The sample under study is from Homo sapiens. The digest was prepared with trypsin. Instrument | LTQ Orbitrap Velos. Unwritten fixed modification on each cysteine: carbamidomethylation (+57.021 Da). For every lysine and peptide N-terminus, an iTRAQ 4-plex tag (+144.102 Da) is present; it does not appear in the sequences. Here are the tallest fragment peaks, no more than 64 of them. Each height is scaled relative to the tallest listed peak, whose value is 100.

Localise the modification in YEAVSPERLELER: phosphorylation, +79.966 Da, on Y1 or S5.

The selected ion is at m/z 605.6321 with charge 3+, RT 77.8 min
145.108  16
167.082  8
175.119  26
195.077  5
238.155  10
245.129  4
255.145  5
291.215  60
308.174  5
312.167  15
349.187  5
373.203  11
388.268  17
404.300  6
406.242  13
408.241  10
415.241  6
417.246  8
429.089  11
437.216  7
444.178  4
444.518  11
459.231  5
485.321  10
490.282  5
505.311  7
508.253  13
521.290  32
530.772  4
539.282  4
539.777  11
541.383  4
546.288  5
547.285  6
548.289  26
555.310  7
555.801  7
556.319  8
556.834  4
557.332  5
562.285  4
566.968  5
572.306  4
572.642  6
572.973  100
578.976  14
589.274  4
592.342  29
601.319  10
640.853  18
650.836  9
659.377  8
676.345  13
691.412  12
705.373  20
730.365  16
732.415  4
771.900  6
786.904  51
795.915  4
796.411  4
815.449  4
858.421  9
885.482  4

Ion evidence (b1 at 308.174, b2 at 437.216 and b3 at 508.253) fits S5, not Y1. The peptide is YEAVS[+79.9663]PERLELER, with the modification on S5.

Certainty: 0.99
Peak assignments: [(175.119, "y1"), (417.246, "y3"), (546.288, "y4"), (659.377, "y5"), (408.241, "y6²⁺"), (521.290, "y8²⁺"), (308.174, "b1"), (437.216, "b2"), (508.253, "b3"), (555.801, "y9-H3PO4²⁺"), (640.853, "y11-H3PO4²⁺"), (705.373, "y12-H3PO4²⁺"), (676.345, "b5-H3PO4"), (650.836, "b10-H3PO4²⁺"), (771.900, "b12-H3PO4²⁺"), (572.973, "precursor-H3PO4³⁺"), (145.108, "cleaved tag")]